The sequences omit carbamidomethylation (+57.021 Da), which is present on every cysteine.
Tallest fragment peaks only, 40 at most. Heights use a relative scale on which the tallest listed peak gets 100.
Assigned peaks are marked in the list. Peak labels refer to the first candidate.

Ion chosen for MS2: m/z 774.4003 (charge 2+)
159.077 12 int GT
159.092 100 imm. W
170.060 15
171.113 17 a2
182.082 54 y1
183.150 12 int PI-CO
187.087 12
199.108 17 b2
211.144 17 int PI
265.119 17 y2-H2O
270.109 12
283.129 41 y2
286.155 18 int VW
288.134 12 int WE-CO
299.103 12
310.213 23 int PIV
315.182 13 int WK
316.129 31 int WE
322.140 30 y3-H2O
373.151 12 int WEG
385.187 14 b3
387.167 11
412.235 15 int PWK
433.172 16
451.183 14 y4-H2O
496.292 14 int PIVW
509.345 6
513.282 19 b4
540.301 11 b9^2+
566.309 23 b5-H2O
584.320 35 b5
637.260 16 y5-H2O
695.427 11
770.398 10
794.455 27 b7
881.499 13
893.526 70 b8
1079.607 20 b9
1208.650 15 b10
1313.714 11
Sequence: TPWKAPIVWEGTY, 99%
Chemical formula: C76H106N16O19 | Cleavages seen: 10 of 12 | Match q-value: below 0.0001 | Source protein: N-acetyllactosaminide alpha-1,3-galactosyltransferase (Ggta1, P23336) | Protein positions: 127-139 | Precursor neutral mass: 1546.786 Da | Stretches of unproven order: T1-P2, P6-I7

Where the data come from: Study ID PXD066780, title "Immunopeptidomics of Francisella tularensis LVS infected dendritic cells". Note that the peptides were measured with no protease digestion. Measurements were performed with Q Exactive as the instrument.